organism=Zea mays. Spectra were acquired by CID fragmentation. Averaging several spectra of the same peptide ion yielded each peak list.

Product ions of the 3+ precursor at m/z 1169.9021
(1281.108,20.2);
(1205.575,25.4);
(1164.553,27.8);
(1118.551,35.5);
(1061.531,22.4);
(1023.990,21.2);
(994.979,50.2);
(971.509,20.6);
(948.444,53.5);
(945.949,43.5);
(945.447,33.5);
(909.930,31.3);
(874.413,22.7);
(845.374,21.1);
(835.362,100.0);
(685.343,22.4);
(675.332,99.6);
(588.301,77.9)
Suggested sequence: FVPSIEGQLC(+57.02)TIC(+57.02)ELAAVGADASGLLC(+57.02)SPTQSR
Probability: 90%
Elemental formula: C148H243N41O51S3
Calculated monoisotopic mass: 3506.6844 Da
Backbone bonds with an ion: 8 of 32
Peaks accounted for: 588.301 [y(5)], 675.332 [y(6)], 835.362 [y(7)], 948.444 [y(8)], 971.509 [b(9)], 1061.531 [y(9)], 1118.551 [y(10)], 1205.575 [y(11)]